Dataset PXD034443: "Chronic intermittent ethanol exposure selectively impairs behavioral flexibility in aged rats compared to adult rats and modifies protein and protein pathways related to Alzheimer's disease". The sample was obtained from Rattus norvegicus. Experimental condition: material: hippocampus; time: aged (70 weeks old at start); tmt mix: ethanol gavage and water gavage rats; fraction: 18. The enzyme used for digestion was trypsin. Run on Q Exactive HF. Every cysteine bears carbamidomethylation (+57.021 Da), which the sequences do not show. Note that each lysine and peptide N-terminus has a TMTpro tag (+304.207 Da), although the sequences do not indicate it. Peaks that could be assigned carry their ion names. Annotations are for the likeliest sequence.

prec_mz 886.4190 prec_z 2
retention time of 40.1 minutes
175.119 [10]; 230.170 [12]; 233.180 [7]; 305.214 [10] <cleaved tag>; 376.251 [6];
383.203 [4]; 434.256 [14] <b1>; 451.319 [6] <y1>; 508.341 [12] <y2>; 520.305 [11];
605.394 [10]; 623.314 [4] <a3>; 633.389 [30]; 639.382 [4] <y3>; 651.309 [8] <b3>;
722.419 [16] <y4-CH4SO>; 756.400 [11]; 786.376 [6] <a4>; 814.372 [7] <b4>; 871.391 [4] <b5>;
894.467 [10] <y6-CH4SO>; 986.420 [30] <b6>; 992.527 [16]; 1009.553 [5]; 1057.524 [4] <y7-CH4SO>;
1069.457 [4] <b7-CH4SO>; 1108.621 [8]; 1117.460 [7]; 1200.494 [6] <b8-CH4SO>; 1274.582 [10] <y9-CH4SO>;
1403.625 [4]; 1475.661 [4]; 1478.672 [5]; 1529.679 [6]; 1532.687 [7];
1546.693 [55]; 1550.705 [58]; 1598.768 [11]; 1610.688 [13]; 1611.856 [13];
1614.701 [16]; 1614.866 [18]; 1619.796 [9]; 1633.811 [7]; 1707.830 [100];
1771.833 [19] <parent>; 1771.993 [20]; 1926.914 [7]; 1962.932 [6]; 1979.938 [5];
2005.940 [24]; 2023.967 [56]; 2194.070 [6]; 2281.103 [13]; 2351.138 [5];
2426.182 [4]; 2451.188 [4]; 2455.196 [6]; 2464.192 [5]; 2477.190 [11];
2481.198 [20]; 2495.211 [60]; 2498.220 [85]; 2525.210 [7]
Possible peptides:
#1 EGCYGDM[Oxidation]MGK (confidence 55%)
#2 EGCYGDMM[Oxidation]GK (confidence 35%)
Organism: Rattus norvegicus
Likely also present: ASGLPPTESNCEVPRPSTAPQR (3+, m/z 885.79): 175.119 y1, 520.305 b3, 633.389 b4, 756.400 y7, 1009.553 y9, 1108.621 y10, 1598.768 y14